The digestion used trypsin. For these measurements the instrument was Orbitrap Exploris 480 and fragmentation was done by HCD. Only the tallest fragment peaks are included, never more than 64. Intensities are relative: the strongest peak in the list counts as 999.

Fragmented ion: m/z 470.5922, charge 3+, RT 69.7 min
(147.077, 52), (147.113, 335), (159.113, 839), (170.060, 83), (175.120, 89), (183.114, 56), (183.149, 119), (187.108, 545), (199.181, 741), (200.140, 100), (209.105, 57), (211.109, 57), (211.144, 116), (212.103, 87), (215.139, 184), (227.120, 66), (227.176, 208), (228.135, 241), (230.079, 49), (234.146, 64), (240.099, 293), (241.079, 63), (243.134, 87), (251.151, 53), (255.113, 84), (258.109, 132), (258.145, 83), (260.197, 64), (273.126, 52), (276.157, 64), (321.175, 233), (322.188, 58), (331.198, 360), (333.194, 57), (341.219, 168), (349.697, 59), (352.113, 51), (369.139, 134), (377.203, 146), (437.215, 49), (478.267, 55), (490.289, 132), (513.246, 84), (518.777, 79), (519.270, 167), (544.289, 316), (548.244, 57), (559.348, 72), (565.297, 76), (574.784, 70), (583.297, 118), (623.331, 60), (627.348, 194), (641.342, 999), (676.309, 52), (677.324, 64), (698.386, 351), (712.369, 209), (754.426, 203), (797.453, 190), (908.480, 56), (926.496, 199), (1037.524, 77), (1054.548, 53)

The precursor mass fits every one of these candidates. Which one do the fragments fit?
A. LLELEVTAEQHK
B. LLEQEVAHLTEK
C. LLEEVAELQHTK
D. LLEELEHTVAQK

Option B: LLEQEVAHLTEK. The matched b and y ions number 3 for A, 11 for B, 3 for C and 3 for D.

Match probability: 0.99
Annotated peaks:
- y1, 147.113
- y2, 276.157
- y3, 377.203
- y4, 490.289
- y5, 627.348
- y6, 698.386
- y6++, 349.697
- y7, 797.453
- y8, 926.496
- y9, 1054.548
- b2, 227.176
- y2-H2O, 258.145
- y8-H2O, 908.480
- y9-NH3, 1037.524
- y9-H2O++, 518.777
- y9-NH3++, 519.270
- y10-H2O++, 583.297
- b11-H2O++, 623.331
- a2, 199.181
- int. AHL, 322.188
- int. EVAH, 437.215